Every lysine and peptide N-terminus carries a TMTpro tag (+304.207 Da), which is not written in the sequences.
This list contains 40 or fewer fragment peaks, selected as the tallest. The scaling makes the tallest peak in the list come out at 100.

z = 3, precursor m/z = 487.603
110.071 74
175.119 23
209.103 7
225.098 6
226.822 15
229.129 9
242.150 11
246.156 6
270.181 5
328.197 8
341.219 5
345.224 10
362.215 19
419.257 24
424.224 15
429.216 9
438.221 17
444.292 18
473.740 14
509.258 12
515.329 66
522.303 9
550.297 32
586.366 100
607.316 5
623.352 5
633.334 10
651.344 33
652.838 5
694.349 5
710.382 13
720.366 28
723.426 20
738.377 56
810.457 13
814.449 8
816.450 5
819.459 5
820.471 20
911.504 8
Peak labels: 110.071 -> H immonium, 175.119 -> y1, 209.103 -> internal HA, 225.098 -> internal SH, 229.129 -> y2-NH3, 242.150 -> internal AAV, 246.156 -> y2, 270.181 -> internal AVV, 328.197 -> y3-NH3, 341.219 -> internal AAVV, 345.224 -> y3, 362.215 -> y7++, 419.257 -> b2, 429.216 -> b6-H2O++, 438.221 -> b6++, 444.292 -> y4, 473.740 -> b7++, 509.258 -> b8++, 515.329 -> y5, 522.303 -> a3, 550.297 -> b3, 586.366 -> y6, 623.352 -> a4, 633.334 -> b4-H2O, 651.344 -> b4, 710.382 -> a5, 720.366 -> b5-H2O, 723.426 -> y7, 738.377 -> b5, 810.457 -> y8, 911.504 -> y9
Peptide call: GGMTSHAAVVAR [0.99]
Modifications: only the fixed ones
Formula: C55[13C]7H106N18[15N]2O18S
Monoisotopic mass: 1459.7890 Da
Explained intensity: 89%
Protein match: Pyruvate, phosphate dikinase (ppdK, Q6MNT6)
Protein positions: 477-488
Taxon: Bdellovibrio bacteriovorus
Measured neutral mass: 1459.787 Da

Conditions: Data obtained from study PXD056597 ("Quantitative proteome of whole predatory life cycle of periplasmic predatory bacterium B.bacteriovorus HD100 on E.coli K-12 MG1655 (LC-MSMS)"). Source species: Bdellovibrio bacteriovorus HD100. Experimental condition: strain: HD100 and K-12 MG1655; material: cell pellet; genotype: wild type; medium: Ca/HEPES buffer. The protease used was trypsin. Instrument of acquisition: Orbitrap Fusion Lumos.